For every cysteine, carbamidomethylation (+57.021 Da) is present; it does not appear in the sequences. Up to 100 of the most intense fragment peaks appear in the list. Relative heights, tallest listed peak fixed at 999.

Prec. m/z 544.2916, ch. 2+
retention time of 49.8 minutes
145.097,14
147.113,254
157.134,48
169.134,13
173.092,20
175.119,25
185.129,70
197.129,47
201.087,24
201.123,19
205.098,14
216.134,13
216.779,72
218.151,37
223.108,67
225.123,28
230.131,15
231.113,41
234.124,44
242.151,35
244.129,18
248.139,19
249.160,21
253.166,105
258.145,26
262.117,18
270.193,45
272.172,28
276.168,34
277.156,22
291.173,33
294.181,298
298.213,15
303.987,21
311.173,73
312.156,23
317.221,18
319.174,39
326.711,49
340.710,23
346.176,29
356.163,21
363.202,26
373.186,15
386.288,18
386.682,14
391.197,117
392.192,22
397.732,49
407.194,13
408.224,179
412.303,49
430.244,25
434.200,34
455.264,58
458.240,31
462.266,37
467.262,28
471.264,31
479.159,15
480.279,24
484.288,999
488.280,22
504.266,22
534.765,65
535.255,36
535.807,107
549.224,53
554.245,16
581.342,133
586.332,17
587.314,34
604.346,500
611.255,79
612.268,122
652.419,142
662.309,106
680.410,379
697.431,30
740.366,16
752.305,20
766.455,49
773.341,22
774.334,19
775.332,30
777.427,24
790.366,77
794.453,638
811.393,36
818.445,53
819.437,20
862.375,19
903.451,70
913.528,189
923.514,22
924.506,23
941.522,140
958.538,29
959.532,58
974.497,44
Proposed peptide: IALQLDDGSR (prob. 0.90)
PTMs: none | Elemental formula: C45H78N14O17 | Monoisotopic mass: 1086.5669 Da | From protein: Tether containing UBX domain for GLUT4 (ASPSCR1, A5PK76) | Location: 94-103 | Stretches of unproven order: G8-S9
Identified fragments:
157.134: a2
175.119: y1
185.129: b2
298.213: b3
319.174: y3
386.682: y7-H2O(2+)
434.200: y4
549.224: y5
662.309: y6
773.341: y7-NH3
790.366: y7
903.451: y8
974.497: y9

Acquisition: Sampled organism(s): Bos taurus. Sample details: material: testes parenchyma. Digest: trypsin. Setup: Q Exactive, HCD.